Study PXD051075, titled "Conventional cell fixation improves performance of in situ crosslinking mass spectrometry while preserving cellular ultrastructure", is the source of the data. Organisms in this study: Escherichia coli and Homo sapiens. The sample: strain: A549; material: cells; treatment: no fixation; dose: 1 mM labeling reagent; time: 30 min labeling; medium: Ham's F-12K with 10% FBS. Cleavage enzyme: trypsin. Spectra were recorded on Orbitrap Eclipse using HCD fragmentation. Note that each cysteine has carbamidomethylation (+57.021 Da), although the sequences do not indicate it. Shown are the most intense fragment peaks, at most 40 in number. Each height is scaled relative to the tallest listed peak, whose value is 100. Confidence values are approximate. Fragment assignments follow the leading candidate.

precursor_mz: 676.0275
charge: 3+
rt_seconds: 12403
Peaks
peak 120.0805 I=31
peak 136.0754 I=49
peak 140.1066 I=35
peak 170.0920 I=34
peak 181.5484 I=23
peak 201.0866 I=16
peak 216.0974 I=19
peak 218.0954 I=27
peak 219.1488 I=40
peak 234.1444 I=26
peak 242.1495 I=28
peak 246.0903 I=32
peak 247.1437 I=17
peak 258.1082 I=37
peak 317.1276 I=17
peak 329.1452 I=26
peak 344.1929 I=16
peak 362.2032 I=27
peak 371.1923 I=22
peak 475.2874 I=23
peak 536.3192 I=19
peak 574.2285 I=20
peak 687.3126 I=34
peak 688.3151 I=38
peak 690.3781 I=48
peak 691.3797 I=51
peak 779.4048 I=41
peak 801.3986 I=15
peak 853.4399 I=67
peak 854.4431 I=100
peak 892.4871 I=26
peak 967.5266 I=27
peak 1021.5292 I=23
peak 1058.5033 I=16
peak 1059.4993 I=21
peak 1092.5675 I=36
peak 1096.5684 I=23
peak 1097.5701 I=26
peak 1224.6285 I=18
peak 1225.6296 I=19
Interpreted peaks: 536.3192 (y(4)+), 779.4048 (y(6)+ +NE), 892.4871 (y(7)+ +L), 1021.5292 (y(8)+ +E), 1092.5675 (y(9)+ +A), 247.1437 (b(2)+ +FV), 219.1488 (a(2)+), 120.0805 (immonium F)
Interpretation: FVADGIFK[Propionyl]AELNEFLTR
Confidence: 0.40
Could also be: nothing close